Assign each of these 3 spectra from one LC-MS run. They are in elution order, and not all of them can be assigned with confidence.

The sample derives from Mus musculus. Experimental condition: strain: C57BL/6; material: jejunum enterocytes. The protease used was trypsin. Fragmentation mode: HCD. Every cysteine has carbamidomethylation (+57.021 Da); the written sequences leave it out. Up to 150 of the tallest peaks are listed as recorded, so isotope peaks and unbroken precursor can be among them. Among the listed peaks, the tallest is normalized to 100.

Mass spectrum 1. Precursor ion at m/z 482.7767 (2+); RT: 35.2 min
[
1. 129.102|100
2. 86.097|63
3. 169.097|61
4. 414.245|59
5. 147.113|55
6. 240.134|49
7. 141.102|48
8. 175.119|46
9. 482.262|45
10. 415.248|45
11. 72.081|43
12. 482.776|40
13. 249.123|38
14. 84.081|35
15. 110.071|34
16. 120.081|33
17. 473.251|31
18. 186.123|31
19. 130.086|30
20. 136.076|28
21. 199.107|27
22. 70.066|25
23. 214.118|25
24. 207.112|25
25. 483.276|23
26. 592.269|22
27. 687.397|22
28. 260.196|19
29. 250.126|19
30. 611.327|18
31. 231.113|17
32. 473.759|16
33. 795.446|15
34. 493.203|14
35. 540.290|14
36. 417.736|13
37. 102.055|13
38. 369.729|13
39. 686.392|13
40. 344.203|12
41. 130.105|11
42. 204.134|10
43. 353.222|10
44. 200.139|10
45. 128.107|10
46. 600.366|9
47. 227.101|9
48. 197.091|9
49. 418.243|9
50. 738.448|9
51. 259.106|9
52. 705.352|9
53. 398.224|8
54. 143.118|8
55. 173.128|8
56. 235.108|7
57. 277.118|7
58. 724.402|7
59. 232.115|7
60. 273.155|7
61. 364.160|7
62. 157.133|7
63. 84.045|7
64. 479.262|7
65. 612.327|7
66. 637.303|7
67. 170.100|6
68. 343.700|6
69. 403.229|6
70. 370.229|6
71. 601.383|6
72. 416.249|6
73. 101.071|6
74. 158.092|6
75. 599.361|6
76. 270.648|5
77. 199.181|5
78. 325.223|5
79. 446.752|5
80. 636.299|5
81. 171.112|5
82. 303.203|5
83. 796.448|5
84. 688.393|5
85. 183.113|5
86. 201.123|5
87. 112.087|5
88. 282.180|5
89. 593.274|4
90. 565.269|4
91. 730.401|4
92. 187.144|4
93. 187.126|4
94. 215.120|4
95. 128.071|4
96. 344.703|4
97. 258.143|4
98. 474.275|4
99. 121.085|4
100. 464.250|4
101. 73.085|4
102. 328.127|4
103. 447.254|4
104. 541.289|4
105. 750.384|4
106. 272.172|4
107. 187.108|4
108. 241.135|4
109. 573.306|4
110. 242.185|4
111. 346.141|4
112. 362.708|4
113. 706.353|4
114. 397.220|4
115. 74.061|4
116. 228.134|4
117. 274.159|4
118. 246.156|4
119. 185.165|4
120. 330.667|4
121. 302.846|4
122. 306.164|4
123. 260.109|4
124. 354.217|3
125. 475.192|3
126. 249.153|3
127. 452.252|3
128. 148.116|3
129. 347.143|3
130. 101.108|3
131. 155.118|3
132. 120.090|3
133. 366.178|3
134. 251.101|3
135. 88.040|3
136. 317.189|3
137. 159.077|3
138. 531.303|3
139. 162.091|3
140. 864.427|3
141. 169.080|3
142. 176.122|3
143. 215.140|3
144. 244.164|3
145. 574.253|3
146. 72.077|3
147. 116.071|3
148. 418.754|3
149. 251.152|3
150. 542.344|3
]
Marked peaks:
72.08,V immonium
73.09,V immonium+i
84.05,E-H2O immonium
84.08,K-NH3 immonium
86.10,L/I immonium
101.11,K immonium
102.06,E immonium
110.07,H immonium
128.07,a1
129.10,y1-H2O
130.09,y1-NH3
130.11,y1-H2O+i
147.11,y1
148.12,y1+i
199.11,a2
227.10,b2
242.19,y2-H2O
260.20,y2
364.16,b3
366.18,internal HEV
369.73,y6(2+)
370.23,y6(2+)+i
475.19,b4-H2O
479.26,internal HEVI
482.78,precursor(2+)
483.28,precursor(2+)+i
493.20,b4
574.25,b5-H2O
592.27,b5
593.27,b5+i
601.38,y5
705.35,b6
706.35,b6+i
738.45,y6
Candidates, best first:
* (+26)-EAHEVILK (favoured)

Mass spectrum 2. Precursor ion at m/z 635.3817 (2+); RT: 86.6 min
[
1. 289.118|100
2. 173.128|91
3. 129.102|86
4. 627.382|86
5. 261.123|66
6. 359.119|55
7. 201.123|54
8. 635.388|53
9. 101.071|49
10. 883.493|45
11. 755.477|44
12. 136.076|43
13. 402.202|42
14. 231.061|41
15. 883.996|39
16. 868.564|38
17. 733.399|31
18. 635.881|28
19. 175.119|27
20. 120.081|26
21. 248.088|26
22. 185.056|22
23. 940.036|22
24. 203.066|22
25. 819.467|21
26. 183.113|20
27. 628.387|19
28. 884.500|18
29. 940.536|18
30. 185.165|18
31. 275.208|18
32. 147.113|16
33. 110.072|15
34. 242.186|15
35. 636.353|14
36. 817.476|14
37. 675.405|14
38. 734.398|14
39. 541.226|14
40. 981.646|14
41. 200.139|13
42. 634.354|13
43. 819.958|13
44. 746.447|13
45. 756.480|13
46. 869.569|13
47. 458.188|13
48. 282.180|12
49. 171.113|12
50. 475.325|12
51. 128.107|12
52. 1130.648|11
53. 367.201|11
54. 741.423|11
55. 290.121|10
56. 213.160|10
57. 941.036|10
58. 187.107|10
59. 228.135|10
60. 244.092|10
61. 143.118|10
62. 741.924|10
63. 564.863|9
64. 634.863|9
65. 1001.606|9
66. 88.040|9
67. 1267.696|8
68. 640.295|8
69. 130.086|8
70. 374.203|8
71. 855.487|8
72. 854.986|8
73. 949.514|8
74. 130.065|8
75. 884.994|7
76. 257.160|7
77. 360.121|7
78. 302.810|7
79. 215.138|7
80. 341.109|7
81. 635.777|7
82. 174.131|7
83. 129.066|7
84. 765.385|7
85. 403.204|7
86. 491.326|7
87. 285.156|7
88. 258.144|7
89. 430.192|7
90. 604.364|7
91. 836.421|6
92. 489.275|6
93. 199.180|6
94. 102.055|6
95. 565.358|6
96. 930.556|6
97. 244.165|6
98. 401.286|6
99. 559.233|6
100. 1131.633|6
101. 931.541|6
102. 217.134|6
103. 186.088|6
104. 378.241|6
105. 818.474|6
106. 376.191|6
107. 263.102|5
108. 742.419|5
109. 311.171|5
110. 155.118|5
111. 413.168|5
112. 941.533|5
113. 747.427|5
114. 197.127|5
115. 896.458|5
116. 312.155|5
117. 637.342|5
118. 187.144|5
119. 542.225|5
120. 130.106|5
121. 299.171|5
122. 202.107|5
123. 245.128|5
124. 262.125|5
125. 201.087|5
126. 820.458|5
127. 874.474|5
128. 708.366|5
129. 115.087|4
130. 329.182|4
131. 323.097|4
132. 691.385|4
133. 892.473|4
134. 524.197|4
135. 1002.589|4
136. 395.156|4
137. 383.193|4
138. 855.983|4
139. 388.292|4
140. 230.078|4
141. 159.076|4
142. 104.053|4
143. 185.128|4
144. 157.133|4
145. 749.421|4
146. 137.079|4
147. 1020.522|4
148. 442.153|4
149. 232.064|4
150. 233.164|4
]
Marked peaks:
88.04,D immonium
102.06,E immonium
120.08,F immonium
175.12,y1
261.12,a2
262.13,a2+i
289.12,b2
290.12,b2+i
374.20,a3
378.24,y6(2+)
401.29,y3
402.20,b3
403.20,b3+i
491.33,y8(2+)
564.86,y9(2+)
627.38,y5
628.39,y5+i
755.48,y6
756.48,y6+i
868.56,y7
869.57,y7+i
981.65,y8
Candidates, best first:
* (+26)-DFLLKPELLR (favoured)

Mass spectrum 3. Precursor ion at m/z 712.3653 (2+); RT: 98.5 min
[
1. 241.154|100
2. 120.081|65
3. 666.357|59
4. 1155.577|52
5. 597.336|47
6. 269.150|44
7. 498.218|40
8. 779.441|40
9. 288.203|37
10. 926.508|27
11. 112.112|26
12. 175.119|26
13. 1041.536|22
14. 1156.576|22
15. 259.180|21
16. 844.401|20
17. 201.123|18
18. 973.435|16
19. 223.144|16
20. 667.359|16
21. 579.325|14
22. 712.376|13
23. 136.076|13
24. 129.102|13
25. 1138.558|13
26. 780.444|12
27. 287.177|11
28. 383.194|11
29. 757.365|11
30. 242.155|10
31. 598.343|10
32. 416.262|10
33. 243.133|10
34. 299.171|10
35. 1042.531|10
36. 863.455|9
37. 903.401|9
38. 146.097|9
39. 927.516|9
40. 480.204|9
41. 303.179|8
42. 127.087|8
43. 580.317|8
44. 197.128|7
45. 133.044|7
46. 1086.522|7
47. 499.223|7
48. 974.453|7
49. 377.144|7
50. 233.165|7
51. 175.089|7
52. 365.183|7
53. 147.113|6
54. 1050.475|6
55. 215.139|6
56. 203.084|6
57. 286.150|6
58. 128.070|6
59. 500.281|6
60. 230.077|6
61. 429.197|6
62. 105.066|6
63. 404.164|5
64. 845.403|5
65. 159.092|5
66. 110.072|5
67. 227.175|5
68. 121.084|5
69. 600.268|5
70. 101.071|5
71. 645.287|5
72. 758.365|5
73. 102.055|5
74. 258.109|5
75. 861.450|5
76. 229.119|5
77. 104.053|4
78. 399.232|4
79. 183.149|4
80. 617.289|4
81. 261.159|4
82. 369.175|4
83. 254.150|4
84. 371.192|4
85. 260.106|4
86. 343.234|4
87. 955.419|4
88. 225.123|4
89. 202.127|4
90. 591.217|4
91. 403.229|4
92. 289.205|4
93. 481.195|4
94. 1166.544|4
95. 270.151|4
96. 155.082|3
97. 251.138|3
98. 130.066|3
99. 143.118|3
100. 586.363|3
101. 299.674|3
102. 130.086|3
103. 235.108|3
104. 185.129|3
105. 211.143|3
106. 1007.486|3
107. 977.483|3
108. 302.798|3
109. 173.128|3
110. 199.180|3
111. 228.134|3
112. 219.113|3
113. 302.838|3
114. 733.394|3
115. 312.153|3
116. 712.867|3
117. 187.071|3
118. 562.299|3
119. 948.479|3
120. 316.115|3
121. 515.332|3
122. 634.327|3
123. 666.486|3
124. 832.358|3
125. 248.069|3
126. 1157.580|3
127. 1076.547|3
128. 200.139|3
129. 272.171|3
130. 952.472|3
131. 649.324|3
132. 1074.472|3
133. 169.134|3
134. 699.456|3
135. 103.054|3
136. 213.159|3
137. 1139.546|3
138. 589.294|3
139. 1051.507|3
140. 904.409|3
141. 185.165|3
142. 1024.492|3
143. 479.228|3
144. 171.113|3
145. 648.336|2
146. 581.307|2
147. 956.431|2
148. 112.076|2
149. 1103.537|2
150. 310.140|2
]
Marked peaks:
101.07,Q immonium
102.06,E immonium
120.08,F immonium
121.08,F immonium+i
128.07,a1
136.08,Y immonium
173.13,internal IS-CO
175.12,y1
200.14,internal LN-CO
201.12,internal IS
202.13,internal IS+i
228.13,internal LN
230.08,internal ND
233.17,internal FI-CO
241.15,a2
242.16,a2+i
251.14,b2-H2O
261.16,internal FI
269.15,b2
270.15,b2+i
286.15,y2-NH3
303.18,y2
365.18,b3-H2O
377.14,internal NDF
383.19,b3
399.23,y3-NH3
416.26,y3
480.20,b4-H2O
481.20,b4-NH3
498.22,b4
499.22,b4+i
562.30,y4-NH3
579.33,y4
617.29,a5
645.29,b5
649.32,y5-NH3
666.36,y5
667.36,y5+i
779.44,y6
780.44,y6+i
926.51,y7
927.52,y7+i
1041.54,y8
1042.53,y8+i
1103.54,b9-H2O
1138.56,y9-NH3
1155.58,y9
1156.58,y9+i
1157.58,y9+2i
Candidates, best first:
* (+26)-ELNDFISYLQR (probable)
Theoretical neutral mass: 1422.7143 Da; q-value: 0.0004